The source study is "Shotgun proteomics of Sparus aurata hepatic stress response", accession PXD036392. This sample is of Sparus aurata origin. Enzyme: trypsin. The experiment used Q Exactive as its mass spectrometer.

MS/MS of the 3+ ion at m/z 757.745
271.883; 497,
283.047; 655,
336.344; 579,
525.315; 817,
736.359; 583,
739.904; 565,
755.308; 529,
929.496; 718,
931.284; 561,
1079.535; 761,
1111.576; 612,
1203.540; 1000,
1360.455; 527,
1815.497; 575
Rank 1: VGSAVEHLNVGDRVAIEPGVPR
ID confidence: possible, 60%
Next best: something else [possible, 40%]
Matched peaks:
y5: 525.315
y17++: 929.496
y14++: 739.904